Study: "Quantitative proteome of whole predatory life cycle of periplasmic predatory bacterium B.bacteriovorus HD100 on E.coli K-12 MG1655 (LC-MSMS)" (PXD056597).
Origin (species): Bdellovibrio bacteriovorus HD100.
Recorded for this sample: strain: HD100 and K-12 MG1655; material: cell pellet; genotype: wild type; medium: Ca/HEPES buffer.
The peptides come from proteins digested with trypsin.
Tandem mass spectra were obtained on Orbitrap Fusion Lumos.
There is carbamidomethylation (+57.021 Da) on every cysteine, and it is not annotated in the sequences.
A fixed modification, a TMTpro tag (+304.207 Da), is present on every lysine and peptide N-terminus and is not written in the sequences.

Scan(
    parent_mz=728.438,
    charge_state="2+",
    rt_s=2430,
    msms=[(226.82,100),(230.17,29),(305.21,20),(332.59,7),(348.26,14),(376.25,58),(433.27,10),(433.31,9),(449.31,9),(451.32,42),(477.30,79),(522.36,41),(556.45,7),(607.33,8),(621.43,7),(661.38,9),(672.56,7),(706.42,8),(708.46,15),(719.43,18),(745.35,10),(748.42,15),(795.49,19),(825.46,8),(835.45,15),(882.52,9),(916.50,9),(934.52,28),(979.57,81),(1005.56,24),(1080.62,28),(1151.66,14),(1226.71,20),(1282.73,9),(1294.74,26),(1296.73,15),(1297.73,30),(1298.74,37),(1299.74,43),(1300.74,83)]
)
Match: ATPSSSVAK [confident, 99%]
Molecular formula: C51[13C]14H112N12[15N]4O20 | Theoretical neutral mass: 1454.8590 Da | Explained intensity: 54% | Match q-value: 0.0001 | Protein match: Uncharacterized protein (Bd2805, Q6MJH2) | Residues: 67-75 | Neutral mass: 1454.861 Da | Order not fixed by the main ion series: none
Marked peaks:
* 979.57 = y7+
* 477.30 = b2+
* 376.25 = b1+
* 451.32 = y1+
* 522.36 = y2+
* 1080.62 = y8+
* 934.52 = b7+
* 1005.56 = b8+
* 305.21 = intact tag
* 795.49 = y5+
* 719.43 = precursor-H2O++
* 748.42 = b5+
* 708.46 = y4+
* 835.45 = b6+
* 348.26 = a1+
* 433.31 = y1-H2O+
* 449.31 = a2+
* 916.50 = b7-H2O+
* 661.38 = b4+
* 882.52 = y6+
* 621.43 = y3+